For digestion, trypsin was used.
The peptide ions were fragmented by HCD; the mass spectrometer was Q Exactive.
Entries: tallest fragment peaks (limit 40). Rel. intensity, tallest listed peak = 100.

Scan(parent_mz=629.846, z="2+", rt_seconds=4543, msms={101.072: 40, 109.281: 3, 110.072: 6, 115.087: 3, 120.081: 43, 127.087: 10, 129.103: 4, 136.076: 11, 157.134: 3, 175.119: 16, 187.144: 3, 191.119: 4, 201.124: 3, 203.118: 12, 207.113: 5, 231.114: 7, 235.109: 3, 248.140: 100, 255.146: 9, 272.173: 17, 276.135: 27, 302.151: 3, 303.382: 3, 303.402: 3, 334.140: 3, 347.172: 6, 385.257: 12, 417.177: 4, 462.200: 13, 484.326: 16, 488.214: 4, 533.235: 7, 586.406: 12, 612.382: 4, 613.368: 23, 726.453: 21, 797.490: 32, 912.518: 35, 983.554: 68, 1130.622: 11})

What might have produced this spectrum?
(+57.02)-AFADALEVIPR
Confidence: fairly high

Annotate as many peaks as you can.
  101.072 a1
  120.081 Imm-F
  175.119 y1
  248.140 a2
  255.146 y2-NH3
  272.173 y2
  276.135 b2
  334.140 int(FAD)
  347.172 b3
  385.257 y3
  462.200 b4
  484.326 y4
  533.235 b5
  613.368 y5
  726.453 y6
  797.490 y7
  912.518 y8
  983.554 y9
  1130.622 y10